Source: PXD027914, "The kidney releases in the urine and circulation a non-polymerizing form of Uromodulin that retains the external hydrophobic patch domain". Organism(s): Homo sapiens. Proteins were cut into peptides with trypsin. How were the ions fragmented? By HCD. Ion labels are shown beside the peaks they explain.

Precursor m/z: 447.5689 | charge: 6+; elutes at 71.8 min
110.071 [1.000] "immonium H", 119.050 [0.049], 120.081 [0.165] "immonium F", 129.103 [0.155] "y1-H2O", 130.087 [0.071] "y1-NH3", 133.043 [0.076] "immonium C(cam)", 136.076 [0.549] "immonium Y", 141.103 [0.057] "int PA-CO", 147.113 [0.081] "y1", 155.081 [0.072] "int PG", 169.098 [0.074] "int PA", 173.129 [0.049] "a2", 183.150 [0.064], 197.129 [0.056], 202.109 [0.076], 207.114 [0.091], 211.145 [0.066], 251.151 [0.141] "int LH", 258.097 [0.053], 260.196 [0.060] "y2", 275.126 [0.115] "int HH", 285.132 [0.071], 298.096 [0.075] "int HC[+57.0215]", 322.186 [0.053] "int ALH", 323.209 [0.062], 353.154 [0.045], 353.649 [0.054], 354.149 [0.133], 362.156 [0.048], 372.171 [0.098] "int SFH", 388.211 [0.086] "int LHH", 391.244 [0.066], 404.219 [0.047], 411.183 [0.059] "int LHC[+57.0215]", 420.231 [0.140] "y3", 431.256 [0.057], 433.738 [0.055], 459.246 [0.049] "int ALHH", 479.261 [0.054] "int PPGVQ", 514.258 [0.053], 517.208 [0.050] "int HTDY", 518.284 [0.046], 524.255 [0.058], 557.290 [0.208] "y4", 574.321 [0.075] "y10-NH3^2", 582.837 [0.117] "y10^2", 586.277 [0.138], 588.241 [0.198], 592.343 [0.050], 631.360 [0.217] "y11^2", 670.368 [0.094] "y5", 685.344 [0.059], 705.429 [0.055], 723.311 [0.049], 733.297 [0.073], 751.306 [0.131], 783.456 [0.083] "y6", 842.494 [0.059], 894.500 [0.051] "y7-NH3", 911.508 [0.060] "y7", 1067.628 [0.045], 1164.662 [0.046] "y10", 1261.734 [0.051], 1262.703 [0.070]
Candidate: LSFHTDYPALHHPPGVQLLHC[+57.0215]IK
Confidence: fairly confident
Runners-up: none close
Elemental formula: C124H186N34O31S
Monoisotopic mass: 2679.3744 Da
Error: -1.7 ppm
Matched intensity: 66%
Bonds covered: 9 of 22
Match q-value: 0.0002
Species: Homo sapiens
Neutral mass: 2679.370 Da
Order not fixed by the main ion series: L1-H12, P14-V16